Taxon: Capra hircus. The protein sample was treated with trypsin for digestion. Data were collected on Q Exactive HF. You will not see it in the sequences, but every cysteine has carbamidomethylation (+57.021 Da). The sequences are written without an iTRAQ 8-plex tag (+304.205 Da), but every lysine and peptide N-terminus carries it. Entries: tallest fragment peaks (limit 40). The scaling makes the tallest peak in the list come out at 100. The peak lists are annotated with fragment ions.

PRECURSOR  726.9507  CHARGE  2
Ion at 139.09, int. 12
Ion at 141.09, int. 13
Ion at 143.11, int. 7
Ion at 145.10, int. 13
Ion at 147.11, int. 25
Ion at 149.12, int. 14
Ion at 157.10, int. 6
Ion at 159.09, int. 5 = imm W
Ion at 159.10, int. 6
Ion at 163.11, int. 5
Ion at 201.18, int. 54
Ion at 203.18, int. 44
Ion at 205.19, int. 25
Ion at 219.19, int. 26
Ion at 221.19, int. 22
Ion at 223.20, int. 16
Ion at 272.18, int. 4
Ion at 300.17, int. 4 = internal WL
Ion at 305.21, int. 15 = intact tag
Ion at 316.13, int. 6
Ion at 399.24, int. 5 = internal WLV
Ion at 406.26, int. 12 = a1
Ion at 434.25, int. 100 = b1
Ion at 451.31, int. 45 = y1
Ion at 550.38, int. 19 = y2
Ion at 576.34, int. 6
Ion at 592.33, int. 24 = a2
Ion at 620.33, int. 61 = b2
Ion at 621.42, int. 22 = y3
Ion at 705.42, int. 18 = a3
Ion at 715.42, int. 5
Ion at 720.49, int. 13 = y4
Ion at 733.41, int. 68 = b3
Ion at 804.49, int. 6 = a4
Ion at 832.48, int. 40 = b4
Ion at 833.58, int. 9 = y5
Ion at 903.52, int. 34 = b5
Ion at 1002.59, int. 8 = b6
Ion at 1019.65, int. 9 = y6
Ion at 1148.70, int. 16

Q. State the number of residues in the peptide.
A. Its length is 7 residues.

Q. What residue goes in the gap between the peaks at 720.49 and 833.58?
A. The interval measures 113.09 and matches leucine or isoleucine (L/I), residue mass 113.08.

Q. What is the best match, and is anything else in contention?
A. EWLVAVK - 99%

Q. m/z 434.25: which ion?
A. m/z: 434.25 | Ion: b1 | Description: the first residue (E), charge 1+